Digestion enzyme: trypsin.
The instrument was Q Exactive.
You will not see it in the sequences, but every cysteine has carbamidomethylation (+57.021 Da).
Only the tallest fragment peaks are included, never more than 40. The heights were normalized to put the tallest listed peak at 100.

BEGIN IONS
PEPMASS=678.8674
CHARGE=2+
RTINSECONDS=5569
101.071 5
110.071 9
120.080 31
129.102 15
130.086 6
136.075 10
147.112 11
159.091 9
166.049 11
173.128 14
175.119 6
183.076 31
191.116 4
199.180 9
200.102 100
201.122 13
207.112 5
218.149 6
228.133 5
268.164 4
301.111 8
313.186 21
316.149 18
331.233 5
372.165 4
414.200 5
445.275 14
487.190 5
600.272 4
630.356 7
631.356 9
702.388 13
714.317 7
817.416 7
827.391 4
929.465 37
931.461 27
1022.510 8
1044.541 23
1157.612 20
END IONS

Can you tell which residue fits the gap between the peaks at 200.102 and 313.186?
The gap equals 113.084 and corresponds to leucine or isoleucine (L/I), which has a residue mass of 113.084.

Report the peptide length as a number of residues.
Its length is 12 residues.

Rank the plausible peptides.
AQIINDAWNLAK (prob. 0.99)

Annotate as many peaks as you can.
imm(Q): 101.071
y1-H2O: 129.102
y1-NH3: 130.086
y1: 147.112
imm(W): 159.091
b2-NH3: 183.076
b2: 200.102
y2-NH3: 201.122
y2: 218.149
int IN: 228.133
int NDA: 301.111
b3: 313.186
y3: 331.233
int AWN: 372.165
int INDA: 414.200
y4: 445.275
int NDAW: 487.190
y5: 631.356
y6: 702.388
y7: 817.416
y8: 931.461
y9: 1044.541

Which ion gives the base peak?
At m/z 200.102: b2, corresponding to the first 2 residues (AQ), charge 1+.

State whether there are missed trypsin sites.
It has none.